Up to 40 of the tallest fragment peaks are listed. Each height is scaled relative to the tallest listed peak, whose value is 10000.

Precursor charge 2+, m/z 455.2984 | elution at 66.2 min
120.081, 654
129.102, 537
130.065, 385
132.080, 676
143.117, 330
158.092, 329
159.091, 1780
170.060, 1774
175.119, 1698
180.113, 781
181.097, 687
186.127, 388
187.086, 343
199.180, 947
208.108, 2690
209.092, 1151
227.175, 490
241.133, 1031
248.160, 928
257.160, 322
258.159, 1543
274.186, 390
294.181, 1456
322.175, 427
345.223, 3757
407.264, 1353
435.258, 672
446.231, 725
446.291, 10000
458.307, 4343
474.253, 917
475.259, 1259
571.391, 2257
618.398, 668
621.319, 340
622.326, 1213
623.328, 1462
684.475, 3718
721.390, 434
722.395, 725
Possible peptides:
#1 QPLLIAVR, 0.99
Calculated monoisotopic mass: 908.5807 Da | Precursor mass error: +1.7 ppm | Bond coverage: 6 of 7 | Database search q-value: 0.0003 | Residues the ladder does not order: Q1-P2
Fragment assignments: 158.09: y1-NH3 | 175.12: y1 | 199.18: int(LL-CO) | 208.11: b2-H2O | 209.09: b2-NH3 | 227.18: int(LL) | 257.16: y2-NH3 | 274.19: y2 | 322.18: b3-NH3 | 345.22: y3 | 435.26: b4-NH3 | 446.29: p-H2O(2+) | 458.31: y4 | 571.39: y5 | 618.40: b6-H2O | 684.48: y6

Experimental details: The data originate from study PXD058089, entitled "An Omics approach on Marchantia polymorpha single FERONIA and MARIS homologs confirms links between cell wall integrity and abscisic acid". The sample comes from Marchantia polymorpha. Experimental condition: run type: fraction series; material: thallus with rhizoids; pooled conditions: Tak-1, Tak-2, Mpfer-1, Mpmri-1; extract: strong cation exchange fractionation; fraction: SCX fraction 7. Peptides were produced with trypsin as the protease. Data were collected with HCD fragmentation on Q Exactive Plus.